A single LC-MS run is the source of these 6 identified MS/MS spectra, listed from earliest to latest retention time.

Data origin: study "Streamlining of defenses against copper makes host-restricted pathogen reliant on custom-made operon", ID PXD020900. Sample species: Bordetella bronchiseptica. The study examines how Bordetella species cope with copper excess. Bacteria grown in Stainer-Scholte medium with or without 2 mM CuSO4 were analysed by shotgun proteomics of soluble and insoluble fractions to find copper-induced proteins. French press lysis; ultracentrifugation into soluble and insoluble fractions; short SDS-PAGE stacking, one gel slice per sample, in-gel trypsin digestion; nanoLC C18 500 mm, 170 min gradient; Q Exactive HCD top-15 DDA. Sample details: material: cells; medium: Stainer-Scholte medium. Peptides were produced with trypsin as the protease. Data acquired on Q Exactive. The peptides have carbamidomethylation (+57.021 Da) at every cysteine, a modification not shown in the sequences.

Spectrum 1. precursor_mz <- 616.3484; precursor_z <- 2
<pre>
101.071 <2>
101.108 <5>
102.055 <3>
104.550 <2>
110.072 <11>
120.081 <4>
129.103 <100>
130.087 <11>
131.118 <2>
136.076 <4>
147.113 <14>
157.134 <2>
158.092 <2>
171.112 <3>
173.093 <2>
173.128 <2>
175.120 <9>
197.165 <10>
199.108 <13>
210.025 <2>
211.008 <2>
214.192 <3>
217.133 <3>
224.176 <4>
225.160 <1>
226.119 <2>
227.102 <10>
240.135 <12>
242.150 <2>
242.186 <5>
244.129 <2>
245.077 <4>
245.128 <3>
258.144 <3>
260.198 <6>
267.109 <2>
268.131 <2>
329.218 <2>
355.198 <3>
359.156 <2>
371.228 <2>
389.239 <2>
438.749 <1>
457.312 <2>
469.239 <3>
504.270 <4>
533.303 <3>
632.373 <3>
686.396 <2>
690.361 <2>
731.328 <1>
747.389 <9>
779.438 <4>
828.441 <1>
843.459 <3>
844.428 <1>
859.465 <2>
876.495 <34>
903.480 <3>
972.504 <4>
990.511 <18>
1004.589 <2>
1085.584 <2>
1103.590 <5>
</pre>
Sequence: KISGVGSVDEIK - very strong
Matched intensity: 59%
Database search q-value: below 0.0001
Measured neutral mass: 1230.682 Da
Residues the ladder does not order: G4-V5, S7-V8
Fragment matches:
101.11: a1
102.06: imm(E)
129.10: y1-H2O
130.09: y1-NH3
147.11: y1
214.19: a2
224.18: b2-H2O
225.16: b2-NH3
226.12: internal SGV-H2O
240.14: internal ISG-H2O
242.19: b2
244.13: internal SGV
258.14: internal ISG
260.20: y2
329.22: b3
359.16: internal GSVD
371.23: y3-H2O
389.24: y3
504.27: y4
690.36: y6
747.39: y7
828.44: y8-H2O
843.46: b9
903.48: y9
972.50: b10
990.51: y10
1085.58: b11
1103.59: y11

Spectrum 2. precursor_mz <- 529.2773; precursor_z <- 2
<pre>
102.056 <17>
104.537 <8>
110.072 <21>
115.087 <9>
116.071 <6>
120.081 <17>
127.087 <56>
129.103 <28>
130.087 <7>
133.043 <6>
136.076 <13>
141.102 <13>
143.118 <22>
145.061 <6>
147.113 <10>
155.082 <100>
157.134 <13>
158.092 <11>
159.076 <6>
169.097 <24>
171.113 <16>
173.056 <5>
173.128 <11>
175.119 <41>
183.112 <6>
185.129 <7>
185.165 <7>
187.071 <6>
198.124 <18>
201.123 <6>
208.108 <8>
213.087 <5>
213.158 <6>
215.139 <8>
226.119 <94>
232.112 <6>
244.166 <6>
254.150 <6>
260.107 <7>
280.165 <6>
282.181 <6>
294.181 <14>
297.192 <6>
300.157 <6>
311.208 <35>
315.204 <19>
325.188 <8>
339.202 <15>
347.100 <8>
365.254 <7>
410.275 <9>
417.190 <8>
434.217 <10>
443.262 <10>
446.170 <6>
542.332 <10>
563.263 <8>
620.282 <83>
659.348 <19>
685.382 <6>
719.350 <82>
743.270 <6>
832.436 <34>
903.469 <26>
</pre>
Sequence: GPALVGECVR - very strong
Matched intensity: 69%
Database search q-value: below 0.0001
Measured neutral mass: 1056.540 Da
Residues the ladder does not order: G1-P2, C8-V9
Fragment matches:
102.06: imm(E)
127.09: a2
133.04: imm(C(cam))
141.10: internal PA-CO
155.08: b2
157.13: internal AL-CO
158.09: y1-NH3
159.08: internal GE-CO
169.10: internal PA
175.12: y1
185.13: internal AL
185.17: internal LV-CO
187.07: internal GE
198.12: a3
208.11: b3-H2O
213.16: internal LV
226.12: b3
232.11: internal CV-CO
260.11: internal CV
282.18: internal PAL
311.21: a4
339.20: b4
347.10: internal GEC
417.19: y3-NH3
434.22: y3
446.17: internal VGEC
563.26: y4
620.28: y5
719.35: y6
832.44: y7
903.47: y8

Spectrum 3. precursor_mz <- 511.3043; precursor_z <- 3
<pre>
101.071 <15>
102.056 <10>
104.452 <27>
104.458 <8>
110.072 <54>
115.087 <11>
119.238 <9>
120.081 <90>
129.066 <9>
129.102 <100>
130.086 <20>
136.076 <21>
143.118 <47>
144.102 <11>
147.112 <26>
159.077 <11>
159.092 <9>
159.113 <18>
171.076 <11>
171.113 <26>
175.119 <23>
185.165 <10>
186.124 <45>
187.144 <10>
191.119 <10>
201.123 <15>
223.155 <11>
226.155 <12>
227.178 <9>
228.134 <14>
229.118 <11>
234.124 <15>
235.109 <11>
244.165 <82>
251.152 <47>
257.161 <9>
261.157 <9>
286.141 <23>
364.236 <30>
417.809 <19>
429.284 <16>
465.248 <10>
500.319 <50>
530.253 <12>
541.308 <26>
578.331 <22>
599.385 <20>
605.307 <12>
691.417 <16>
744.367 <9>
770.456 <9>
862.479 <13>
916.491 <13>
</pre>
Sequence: LHLVDLNGAVAGKPK - very strong
Matched intensity: 48%
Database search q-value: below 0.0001
Measured neutral mass: 1530.891 Da
Residues the ladder does not order: L1-H2, V4-D5, N7-G8, G12-K13
Fragment matches:
110.07: imm(H)
129.10: y1-H2O
130.09: y1-NH3
147.11: y1
223.16: a2
226.16: y2-H2O
228.13: internal GAV
244.17: y2
251.15: b2
257.16: internal AGK
364.24: b3
429.28: y4
465.25: internal HLVD
500.32: y5
578.33: b5
599.39: y6
691.42: b6
862.48: b8
916.49: b9-NH3

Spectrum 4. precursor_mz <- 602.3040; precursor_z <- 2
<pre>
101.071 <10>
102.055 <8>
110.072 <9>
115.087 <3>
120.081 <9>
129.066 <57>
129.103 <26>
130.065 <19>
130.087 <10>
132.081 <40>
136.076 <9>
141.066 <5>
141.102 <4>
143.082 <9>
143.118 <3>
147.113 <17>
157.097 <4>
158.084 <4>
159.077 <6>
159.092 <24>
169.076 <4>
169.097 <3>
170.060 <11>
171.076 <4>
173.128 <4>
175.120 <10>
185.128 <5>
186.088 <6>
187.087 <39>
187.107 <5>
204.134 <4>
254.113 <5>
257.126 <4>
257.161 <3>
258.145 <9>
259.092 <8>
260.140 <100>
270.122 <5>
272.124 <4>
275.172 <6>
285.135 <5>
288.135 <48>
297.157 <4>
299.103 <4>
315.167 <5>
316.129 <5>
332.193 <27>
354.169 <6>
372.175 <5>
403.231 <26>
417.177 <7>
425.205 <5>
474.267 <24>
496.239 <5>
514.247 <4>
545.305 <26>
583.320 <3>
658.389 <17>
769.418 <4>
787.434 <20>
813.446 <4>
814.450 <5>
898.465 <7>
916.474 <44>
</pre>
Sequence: TWEELAAAGQK - very strong
Matched intensity: 71%
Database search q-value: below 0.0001
Measured neutral mass: 1202.593 Da
Residues the ladder does not order: T1-W2
Fragment matches:
101.07: imm(Q)
102.06: imm(E)
115.09: internal AA-CO
129.07: internal AG
129.10: y1-H2O
130.09: y1-NH3
143.08: internal AA
147.11: y1
159.09: imm(W)
185.13: internal LA
186.09: internal GQ
257.13: internal AGQ
257.16: y2-H2O
258.15: y2-NH3
259.09: internal EE
260.14: a2
270.12: b2-H2O
275.17: y2
288.14: b2
315.17: y3-NH3
316.13: internal WE
332.19: y3
354.17: internal EEL-H2O
372.18: internal EEL
403.23: y4
417.18: b3
474.27: y5
545.31: y6
658.39: y7
769.42: y8-H2O
787.43: y8
898.47: y9-H2O
916.47: y9

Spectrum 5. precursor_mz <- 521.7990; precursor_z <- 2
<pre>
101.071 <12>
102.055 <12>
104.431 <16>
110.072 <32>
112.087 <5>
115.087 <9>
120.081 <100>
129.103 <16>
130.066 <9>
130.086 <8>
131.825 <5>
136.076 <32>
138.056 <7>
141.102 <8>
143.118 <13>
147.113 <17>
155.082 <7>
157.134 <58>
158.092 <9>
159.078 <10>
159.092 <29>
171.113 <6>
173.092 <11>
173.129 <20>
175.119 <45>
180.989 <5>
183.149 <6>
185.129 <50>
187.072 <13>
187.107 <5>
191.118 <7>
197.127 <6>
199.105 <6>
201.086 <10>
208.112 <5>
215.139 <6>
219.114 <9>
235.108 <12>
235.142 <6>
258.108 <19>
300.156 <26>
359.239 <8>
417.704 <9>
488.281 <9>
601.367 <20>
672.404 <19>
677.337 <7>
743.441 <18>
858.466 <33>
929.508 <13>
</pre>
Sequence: LADAAIEAIR - very strong
Matched intensity: 42%
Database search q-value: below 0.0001
Measured neutral mass: 1041.583 Da
Residues the ladder does not order: A8-I9
Fragment matches:
102.06: imm(E)
112.09: imm(R-NH3)
157.13: a2
158.09: y1-NH3
175.12: y1
185.13: b2
258.11: internal ADA
300.16: b3
359.24: y3
488.28: y4
601.37: y5
672.40: y6
743.44: y7
858.47: y8
929.51: y9

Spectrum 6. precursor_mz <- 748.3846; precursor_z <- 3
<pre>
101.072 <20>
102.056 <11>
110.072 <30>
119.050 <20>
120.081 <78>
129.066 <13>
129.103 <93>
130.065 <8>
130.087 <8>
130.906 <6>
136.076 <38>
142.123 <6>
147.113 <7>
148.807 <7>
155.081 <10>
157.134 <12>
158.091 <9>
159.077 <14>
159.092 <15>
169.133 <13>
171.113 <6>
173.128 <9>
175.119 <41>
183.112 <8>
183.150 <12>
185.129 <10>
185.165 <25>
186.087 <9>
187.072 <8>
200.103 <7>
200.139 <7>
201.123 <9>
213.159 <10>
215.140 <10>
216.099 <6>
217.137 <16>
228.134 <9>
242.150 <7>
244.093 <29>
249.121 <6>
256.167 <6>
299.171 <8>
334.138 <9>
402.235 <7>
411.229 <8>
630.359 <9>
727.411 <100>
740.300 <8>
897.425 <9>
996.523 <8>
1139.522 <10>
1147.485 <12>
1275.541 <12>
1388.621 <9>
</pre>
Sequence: DAFANLRDDEQLKPLEAAAR - strong
Matched intensity: 39%
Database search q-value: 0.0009
Measured neutral mass: 2242.132 Da
Residues the ladder does not order: D1-A2, A4-E10, L15-A19
Fragment matches:
101.07: imm(Q)
102.06: imm(E)
120.08: imm(F)
158.09: y1-NH3
159.08: a2
175.12: y1
187.07: b2
299.17: internal ANL
334.14: b3
630.36: y6
727.41: y7
1147.49: b10
1275.54: b11
1388.62: b12